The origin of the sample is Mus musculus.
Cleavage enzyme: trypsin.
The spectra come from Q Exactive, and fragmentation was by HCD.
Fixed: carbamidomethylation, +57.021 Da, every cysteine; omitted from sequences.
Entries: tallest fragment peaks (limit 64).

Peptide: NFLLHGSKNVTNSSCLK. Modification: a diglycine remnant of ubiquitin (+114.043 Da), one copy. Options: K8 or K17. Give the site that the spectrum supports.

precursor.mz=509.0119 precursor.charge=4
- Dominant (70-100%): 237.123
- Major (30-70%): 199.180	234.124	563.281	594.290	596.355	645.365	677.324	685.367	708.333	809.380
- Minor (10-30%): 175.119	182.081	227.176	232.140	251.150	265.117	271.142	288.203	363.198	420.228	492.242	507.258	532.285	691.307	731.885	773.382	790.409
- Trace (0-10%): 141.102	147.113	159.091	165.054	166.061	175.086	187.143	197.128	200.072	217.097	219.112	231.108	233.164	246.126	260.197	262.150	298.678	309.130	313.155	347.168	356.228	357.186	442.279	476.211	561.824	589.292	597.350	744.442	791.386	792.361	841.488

Result: site K8, NFLLHGSK(+114.04)NVTNSSCLK. It is K8, and not K17, that fits y4 at 507.258, y5 at 594.290 and y7 at 809.380.

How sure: 0.99
Fragment ions:
- 708.333: y6
- 234.124: a2
- 594.290: y5
- 809.380: y7
- 507.258: y4
- 691.307: y6-NH3
- 420.228: y3
- 773.382: y13++
- 147.113: y1
- 792.361: y7-NH3
- 260.197: y2